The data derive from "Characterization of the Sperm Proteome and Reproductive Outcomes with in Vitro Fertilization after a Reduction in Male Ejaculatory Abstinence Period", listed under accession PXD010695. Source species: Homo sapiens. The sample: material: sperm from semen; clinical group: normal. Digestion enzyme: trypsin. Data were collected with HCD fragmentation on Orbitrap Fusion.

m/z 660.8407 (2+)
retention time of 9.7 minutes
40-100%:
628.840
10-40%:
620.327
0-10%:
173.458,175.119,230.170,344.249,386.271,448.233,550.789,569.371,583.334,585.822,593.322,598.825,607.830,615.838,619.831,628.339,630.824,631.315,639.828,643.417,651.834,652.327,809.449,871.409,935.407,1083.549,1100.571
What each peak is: y1 (175.12); whole tag (230.17); b1 (386.27); y3 (448.23); a3 (569.37); prec-CH4SO++ (628.84); prec-H2O++ (651.83); prec-NH3++ (652.33); b5-CH4SO (809.45); y7-CH4SO (871.41); y7 (935.41)
Top candidate: [TMT6plex]-RPNM[Oxidation]ELC[Carbamidomethyl]R (confidence 0.90)
Modifications: a TMT 6/10/11-plex tag on the N-terminus, oxidation on M4 and carbamidomethylation on C7 | Formula: C50[13C]4H94N17[15N]O16S2 | Intensity explained: 68% | Bond coverage: 3 of 7 | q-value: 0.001 | Observed mass: 1319.667 Da